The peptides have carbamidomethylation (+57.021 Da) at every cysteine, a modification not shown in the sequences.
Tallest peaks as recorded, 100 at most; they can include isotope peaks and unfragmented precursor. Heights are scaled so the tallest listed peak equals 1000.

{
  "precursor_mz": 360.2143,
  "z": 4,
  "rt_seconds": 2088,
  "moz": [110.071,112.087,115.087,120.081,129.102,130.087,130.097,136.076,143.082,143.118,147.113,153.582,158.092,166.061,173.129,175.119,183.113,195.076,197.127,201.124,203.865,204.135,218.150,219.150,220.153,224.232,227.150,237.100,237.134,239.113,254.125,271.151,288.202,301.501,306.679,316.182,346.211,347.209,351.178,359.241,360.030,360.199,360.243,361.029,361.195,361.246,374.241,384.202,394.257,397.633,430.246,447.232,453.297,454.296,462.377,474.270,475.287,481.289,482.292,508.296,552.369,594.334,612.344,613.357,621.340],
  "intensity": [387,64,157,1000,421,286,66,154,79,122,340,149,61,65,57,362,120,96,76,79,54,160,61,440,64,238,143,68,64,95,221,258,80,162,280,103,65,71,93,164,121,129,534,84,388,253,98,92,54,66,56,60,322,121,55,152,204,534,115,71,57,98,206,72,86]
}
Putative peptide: NRPLVFVHTGIGK
Reliability: almost certain
Monoisotopic mass: 1436.8252 Da; Matched intensity: 51%; Cleavages seen: 7 of 12; Protein match: Cob(I)yrinic acid a,c-diamide adenosyltransferase (cobO, A0ABY6I384)
Peak labels: [(110.071, "imm. H"), (112.087, "imm. R-17"), (120.081, "imm. F"), (129.102, "y1-18"), (130.087, "y1-17"), (147.113, "y1"), (204.135, "y2"), (237.134, "int VH"), (239.113, "int HT"), (254.125, "b2-17"), (271.151, "b2"), (306.679, "y6(2+)"), (346.211, "int VFV"), (347.209, "y7-18(2+)"), (351.178, "b3-17"), (374.241, "y4"), (384.202, "int FVH"), (453.297, "a4"), (454.296, "a4+i"), (475.287, "y5"), (481.289, "b4"), (482.292, "b4+i"), (594.334, "y6-18"), (612.344, "y6")]

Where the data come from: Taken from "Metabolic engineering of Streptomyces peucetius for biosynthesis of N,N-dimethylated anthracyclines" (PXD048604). The specimen is from Streptomyces peucetius subsp. caesius. Digestion of the proteins employed trypsin. Precursors were fragmented using HCD; instrument: Q Exactive HF.